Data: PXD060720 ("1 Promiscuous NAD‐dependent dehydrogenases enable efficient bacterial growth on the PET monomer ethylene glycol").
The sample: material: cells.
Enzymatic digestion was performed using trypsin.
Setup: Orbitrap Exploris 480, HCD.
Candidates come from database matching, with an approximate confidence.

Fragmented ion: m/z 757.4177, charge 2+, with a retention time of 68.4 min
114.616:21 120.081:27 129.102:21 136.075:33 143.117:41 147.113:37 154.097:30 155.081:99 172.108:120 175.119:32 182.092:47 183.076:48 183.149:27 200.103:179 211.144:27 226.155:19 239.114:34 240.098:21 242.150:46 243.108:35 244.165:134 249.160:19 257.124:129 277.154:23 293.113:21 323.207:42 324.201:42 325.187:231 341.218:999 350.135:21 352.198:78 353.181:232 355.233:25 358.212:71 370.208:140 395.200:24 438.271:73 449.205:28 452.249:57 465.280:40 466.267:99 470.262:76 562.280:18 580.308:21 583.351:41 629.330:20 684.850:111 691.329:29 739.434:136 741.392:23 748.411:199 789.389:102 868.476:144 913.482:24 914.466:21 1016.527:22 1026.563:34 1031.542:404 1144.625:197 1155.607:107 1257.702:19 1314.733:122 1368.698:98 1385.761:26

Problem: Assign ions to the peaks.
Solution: y1 +K = 147.113 | y2 +P = 244.165 | y3 +P = 341.218 | y4 +E = 470.262 | y5 +L = 583.351 | y7 +GV = 739.434 | y8 +E = 868.476 | y9 +Y = 1031.542 | y10 +I = 1144.625 | y11 +L = 1257.702 | y12 +G = 1314.733 | y13 +A = 1385.761 | b2 +QA = 200.103 | b3 +G = 257.124 | b4 +L = 370.208 | y1-H2O = 129.102 | y2-H2O = 226.155 | y3-H2O = 323.207 | y4-H2O = 452.249 | b2-H2O = 182.092 | b2-NH3 = 183.076 | b3-H2O = 239.114 | b3-NH3 = 240.098 | b4-H2O = 352.198 | b4-NH3 = 353.181 | b5-H2O = 465.280 | b5-NH3 = 466.267 | b6-NH3 = 629.330 | b9-H2O = 913.482 | b9-NH3 = 914.466 | b10-H2O = 1026.563 | b11-H2O = 1155.607 | a2 = 172.108 | prec-H2O^2 = 748.411 | AGL internal = 242.150 | IY-CO internal = 249.160 | IY internal = 277.154 | YE internal = 293.113 | YEG internal = 350.135 | AGLI internal = 355.233 | YEGV internal = 449.205 | imm Y = 136.075

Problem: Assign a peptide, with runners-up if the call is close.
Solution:
  QAGLIYEGVLEPPK (confident, 99%)